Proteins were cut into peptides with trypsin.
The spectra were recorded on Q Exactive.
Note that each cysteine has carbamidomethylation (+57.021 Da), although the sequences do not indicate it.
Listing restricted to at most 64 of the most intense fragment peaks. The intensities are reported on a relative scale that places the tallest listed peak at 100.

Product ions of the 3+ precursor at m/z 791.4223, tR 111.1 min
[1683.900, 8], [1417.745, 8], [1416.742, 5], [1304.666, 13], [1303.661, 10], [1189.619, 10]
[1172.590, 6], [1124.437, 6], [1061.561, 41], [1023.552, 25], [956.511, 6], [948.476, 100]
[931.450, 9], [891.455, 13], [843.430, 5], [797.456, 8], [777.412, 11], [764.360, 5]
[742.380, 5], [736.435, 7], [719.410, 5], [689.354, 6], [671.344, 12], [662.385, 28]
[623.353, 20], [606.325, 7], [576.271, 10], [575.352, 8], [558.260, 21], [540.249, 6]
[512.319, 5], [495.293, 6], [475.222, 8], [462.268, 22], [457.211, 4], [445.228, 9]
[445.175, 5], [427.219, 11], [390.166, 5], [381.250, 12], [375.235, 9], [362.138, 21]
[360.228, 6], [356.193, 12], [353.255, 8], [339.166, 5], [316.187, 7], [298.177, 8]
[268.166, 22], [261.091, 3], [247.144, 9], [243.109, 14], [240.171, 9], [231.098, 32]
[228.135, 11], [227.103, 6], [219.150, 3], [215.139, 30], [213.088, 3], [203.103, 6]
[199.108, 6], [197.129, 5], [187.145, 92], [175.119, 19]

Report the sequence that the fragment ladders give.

Since the precursor at m/z 791.4223 has charge 3+, its neutral mass is 2371.245 Da.

The y series is read from the C-terminus and starts from water plus a proton (19.018):
y1 175.119: +156.101 = R
y3 375.235: +200.116 = a gap, perhaps L/I + S, or T + V
y4 462.268: +87.033 = S
y5 575.352: +113.084 = L/I
y6 662.385: +87.033 = S
y7 777.412: +115.027 = D
y8 891.455: +114.043 = N
y9 948.476: +57.021 = G
y10 1061.561: +113.085 = L/I
y11 1189.619: +128.058 = Q
y12 1303.661: +114.042 = N
y13 1416.742: +113.081 = L/I
y ion 1683.900: +267.158 = an unresolved gap
Step from the final y ion to the whole peptide (MH+): 688.35 = an unresolved gap

With a proton (1.007) as the starting point, the b ladder from the N-terminus reads:
b2 215.139: +214.132 = a gap, perhaps L/I + T
b3 316.187: +101.048 = T
b4 445.228: +129.041 = E
b5 576.271: +131.043 = M
b6 689.354: +113.083 = L/I
b8 843.430: +154.076 = a gap, perhaps G + P
b9 956.511: +113.081 = L/I

These singly charged ions give only part of the sequence: (214.132 Da)TEML(154.076 Da)LLNQLGNDSLS(200.116 Da)R. Each L may be isoleucine.

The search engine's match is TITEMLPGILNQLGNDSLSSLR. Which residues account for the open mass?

214.132 Da is TI, whose residues add up to 214.132.
154.076 Da is PG, whose residues add up to 154.074.
200.116 Da is SL, whose residues add up to 200.116.
Total: 2371.242 Da calculated, 2371.245 Da from the precursor.

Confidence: almost certain, 99%
Fragment annotation: 175.119 y1, 187.145 a2, 197.129 b2-H2O, 203.103 int(TE-CO), 213.088 int(TE-H2O), 215.139 b2, 228.135 int(LN), 231.098 int(TE), 243.109 int(NQ), 261.091 int(EM), 268.166 int(LPG), 298.177 b3-H2O, 316.187 b3, 356.193 int(LNQ), 362.138 int(TEM), 375.235 y3, 381.250 int(LPGI), 427.219 b4-H2O, 445.228 b4, 462.268 y4, 475.222 int(ITEM), 495.293 int(PGILN), 558.260 b5-H2O, 575.352 y5, 576.271 b5, 623.353 int(PGILNQ), 662.385 y6, 671.344 b6-H2O, 689.354 b6, 777.412 y7, 843.430 b8, 891.455 y8, 931.450 y9-NH3, 948.476 y9, 956.511 b9, 1061.561 y10, 1172.590 y11-NH3, 1189.619 y11, 1303.661 y12, 1304.666 y12 13C, 1416.742 y13, 1417.745 y13 13C, 1683.900 y16